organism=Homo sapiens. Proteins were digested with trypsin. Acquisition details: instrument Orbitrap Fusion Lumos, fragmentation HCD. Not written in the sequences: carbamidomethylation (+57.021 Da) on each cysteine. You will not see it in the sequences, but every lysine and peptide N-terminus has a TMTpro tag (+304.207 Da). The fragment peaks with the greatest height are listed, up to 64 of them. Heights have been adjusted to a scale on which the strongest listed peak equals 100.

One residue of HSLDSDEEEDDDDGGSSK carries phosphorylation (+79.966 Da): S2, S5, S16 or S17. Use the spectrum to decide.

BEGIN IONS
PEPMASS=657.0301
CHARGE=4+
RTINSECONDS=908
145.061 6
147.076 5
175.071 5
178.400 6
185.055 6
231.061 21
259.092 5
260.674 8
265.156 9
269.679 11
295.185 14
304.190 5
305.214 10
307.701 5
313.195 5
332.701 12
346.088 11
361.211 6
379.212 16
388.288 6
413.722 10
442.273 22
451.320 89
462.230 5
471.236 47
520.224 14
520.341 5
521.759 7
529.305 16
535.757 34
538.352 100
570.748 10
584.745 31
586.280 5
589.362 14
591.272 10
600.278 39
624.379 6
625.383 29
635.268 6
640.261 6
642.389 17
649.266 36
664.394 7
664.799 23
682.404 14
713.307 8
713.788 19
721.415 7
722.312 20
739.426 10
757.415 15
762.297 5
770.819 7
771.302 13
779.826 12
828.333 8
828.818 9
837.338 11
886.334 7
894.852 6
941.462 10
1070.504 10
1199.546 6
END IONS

On the basis of b4^2 at 379.212, b2 at 529.305 and b3 at 642.389, the site that fits is S5, not S2. Localization to S5 is in line with b7^2 at 584.745, y3 at 625.383 and b8^2 at 649.266; localization to S16 is not. y2 at 538.352, b7^2 at 584.745 and b8^2 at 649.266 can be matched with the modification on S5, but not with it on S17. Site assignment: S5 (HSLDS[+79.9663]DEEEDDDDGGSSK).

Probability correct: 0.99
Assignments: int. GS (145.061); int. SS-CO (147.076); int. SS (175.071); int. DD (231.061); int. EE (259.092); y2-H2O^2 (260.674); b2^2 (265.156); y2^2 (269.679); y3-H2O^2 (304.190); cleaved tag (305.214); y3^2 (313.195); y4-H2O^2 (332.701); int. DDD (346.088); y5-H2O^2 (361.211); b4^2 (379.212); b5-H3PO4^2 (413.722); b1 (442.273); y1 (451.320); b6-H3PO4^2 (471.236); b6^2 (520.224); y2-H2O (520.341); b2 (529.305); b7-H3PO4^2 (535.757); y2 (538.352); b7^2 (584.745); b3-H2O (624.379); y3 (625.383); b8-H2O^2 (640.261); b3 (642.389); b8^2 (649.266); y4-H2O (664.394); y4 (682.404); b9^2 (713.788); y5-H2O (721.415); b10-H3PO4^2 (722.312); y5 (739.426); b4 (757.415); b10-H2O^2 (762.297); b10^2 (771.302); b11-H3PO4^2 (779.826); b11^2 (828.818); b12-H3PO4^2 (837.338); b12^2 (886.334); b13-H3PO4^2 (894.852); b6-H3PO4 (941.462); b7-H3PO4 (1070.504)